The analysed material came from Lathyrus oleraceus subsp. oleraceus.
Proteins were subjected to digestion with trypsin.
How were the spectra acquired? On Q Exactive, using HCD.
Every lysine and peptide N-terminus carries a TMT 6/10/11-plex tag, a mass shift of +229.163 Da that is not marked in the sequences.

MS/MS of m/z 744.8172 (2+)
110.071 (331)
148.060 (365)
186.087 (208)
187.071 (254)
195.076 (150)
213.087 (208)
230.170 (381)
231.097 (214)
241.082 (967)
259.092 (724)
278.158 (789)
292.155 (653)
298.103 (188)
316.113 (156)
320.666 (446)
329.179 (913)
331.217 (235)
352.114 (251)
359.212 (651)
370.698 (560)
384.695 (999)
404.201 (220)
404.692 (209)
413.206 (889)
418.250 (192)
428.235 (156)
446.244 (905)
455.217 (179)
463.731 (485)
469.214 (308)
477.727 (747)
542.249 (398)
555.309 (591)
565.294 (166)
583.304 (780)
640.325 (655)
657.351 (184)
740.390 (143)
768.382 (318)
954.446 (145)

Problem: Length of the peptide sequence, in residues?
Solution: 11 amino acid residues.

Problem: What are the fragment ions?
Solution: 148.060 is y1+, 359.212 is b1+, 446.244 is b2+, 583.304 is b3+, 640.325 is b4+, 768.382 is b5+, 384.695 is b5++, 413.206 is b6++, 954.446 is b7+, 477.727 is b7++, 542.249 is b8++, 259.092 is y2-H2O+, 428.235 is b2-H2O+, 565.294 is b3-H2O+, 404.201 is b6-H2O++, 404.692 is b6-NH3++, 469.214 is b7-NH3++, 331.217 is a1+, 418.250 is a2+, 555.309 is a3+, 740.390 is a5+, 186.087 is int GQ, 187.071 is int GE, 298.103 is int GEE-H2O, 316.113 is int GEE, 110.071 is imm. H, 230.170 is tag ion

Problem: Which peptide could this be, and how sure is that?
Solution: ESHGQGEEEEE [99%]

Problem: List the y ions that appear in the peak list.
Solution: y1.

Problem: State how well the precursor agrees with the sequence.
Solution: Error -1.1 ppm vs. calculated m/z 744.8180.